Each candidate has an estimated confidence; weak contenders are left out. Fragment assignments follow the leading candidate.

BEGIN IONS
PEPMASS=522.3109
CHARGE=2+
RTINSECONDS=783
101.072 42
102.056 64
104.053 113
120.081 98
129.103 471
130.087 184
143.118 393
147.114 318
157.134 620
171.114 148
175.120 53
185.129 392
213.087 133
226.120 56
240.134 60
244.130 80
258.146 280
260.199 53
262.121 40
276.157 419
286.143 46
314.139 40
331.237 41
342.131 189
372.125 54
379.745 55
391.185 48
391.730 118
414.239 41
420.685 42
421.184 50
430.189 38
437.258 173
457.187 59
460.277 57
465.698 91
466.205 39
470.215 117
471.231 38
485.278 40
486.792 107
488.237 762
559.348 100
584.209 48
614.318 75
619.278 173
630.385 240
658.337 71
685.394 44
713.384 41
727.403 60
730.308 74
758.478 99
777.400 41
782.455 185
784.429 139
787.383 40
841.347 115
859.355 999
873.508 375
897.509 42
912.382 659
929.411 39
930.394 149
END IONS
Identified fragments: y(1)+ +K = 147.114, y(2)+ +I = 260.199, y(3)+ +A = 331.237, y(4)+ +E = 460.277, y(5)+ +V = 559.348, y(6)+ +A = 630.385, y(7)+ +K = 758.478, y(7)++ = 379.745, y(8)+ +D = 873.508, y(8)++ = 437.258, y(9)++ +V = 486.792, b(2)+ +AV = 171.114, b(3)+ +D = 286.143, b(4)+ +K = 414.239, b(5)+ +A = 485.278, b(7)+ +VE = 713.384, b(8)+ +A = 784.429, b(9)+ +I = 897.509, y(1)-H2O+ = 129.103, y(1)-NH3+ = 130.087, a(2)+ = 143.118, a(3)+ = 258.146, a(7)+ = 685.394, E immonium = 102.056
Best hit: AVDKAVEAIK
Est. probability: 99%
Modified residues: none
Calculated monoisotopic mass: 1042.6023 Da
Bond coverage: 9 of 9
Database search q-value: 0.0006
Residues whose order the peaks leave open: none

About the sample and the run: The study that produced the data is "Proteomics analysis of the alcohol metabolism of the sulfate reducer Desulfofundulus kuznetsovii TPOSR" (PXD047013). Species sampled: Desulfofundulus sp. TPOSR. Recorded for this sample: strain: TPOSR (DSM 110707); genome: GCF_011393055.1; material: cells; treatment: lactate (20 mM) as electron donor; time: mid-exponential phase. The digestion used trypsin. Fragmentation by HCD; spectra measured on Orbitrap Exploris 480.